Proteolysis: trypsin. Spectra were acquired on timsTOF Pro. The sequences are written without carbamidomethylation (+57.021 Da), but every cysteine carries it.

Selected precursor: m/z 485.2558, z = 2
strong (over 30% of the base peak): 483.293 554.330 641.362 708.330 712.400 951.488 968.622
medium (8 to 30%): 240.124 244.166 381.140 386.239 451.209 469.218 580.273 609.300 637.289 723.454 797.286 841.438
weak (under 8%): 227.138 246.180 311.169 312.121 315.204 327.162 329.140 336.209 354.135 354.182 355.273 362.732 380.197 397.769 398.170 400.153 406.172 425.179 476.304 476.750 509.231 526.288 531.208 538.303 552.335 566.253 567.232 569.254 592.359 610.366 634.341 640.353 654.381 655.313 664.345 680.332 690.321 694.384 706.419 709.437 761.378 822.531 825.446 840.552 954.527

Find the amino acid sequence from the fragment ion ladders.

Converting the precursor at m/z 485.2558 (2+) to neutral mass gives 968.497 Da.

y series, reading in from the C-terminus, initial value water plus a proton (19.018):
y2 244.166: +225.148 = possibly K + P
y3 315.204: +71.038 = A
y4 386.239: +71.035 = A
y5 483.293: +97.054 = P
y6 554.330: +71.037 = A
y7 641.362: +87.032 = S
y8 712.400: +71.038 = A
y9 841.438: +129.038 = E
From the final y ion to the whole peptide (MH+): 128.07 = Q

Combined: QEASAPAA<gap 225.148>. These steps give only the mass of each gap.

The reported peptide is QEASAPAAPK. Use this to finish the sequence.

- PK: calculated 225.148, observed 225.148
Total: 968.493 Da calculated, 968.497 Da from the precursor.

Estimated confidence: 99%
Peak labels:
y2-NH3+	227.14
y2+	244.17
int APAA	311.17
b3-NH3+	312.12
y3+	315.20
y4+	386.24
b4-H2O+	398.17
y5+	483.29
y6+	554.33
b6-H2O+	566.25
b7-H2O+	637.29
y7+	641.36
b7+	655.31
y8-H2O+	694.38
b8-H2O+	708.33
y8+	712.40
y9+	841.44